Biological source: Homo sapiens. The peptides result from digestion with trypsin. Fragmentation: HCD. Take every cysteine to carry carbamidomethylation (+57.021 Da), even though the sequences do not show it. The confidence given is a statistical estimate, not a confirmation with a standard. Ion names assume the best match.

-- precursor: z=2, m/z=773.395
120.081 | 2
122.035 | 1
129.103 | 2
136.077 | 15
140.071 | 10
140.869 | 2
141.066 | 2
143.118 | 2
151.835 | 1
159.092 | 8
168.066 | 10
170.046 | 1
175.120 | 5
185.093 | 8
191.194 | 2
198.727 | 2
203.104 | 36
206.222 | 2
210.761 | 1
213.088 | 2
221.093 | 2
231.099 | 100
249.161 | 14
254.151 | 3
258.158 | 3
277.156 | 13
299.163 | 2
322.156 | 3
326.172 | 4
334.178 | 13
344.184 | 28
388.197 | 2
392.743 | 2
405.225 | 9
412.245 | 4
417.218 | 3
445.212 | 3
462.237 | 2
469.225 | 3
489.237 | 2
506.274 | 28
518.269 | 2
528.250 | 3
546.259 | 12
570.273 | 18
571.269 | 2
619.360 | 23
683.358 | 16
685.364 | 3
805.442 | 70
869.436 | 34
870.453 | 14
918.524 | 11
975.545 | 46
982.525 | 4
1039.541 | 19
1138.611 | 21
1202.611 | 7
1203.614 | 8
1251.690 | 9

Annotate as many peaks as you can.
ion	m/z
y1	175.120
y2	322.156
y3	469.225
y4	570.273
y5	683.358
y6	869.436
y7	982.525
y8	1039.541
y9	1202.611
b2	231.099
b3	344.184
y2-CH4SO	258.158
y3-CH4SO	405.225
y4-CH4SO	506.274
y5-CH4SO	619.360
y6-CH4SO	805.442
y7-CH4SO	918.524
y8-CH4SO	975.545
y9-CH4SO	1138.611
y10-CH4SO	1251.690
b2-H2O	213.088
b3-H2O	326.172
b4-H2O	489.237
b5-H2O	546.259
a2	203.104
YG internal	221.093
LY-CO internal	249.161
LY internal	277.156
LYG internal	334.178
immonium F	120.081
immonium Y	136.077
immonium W	159.092
y9 isotope	1203.614

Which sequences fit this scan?
TELYGIWLTFM(ox)R (almost certain, 99%)

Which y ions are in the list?
y1, y2, y3, y4, y5, y6, y7, y8 and y9.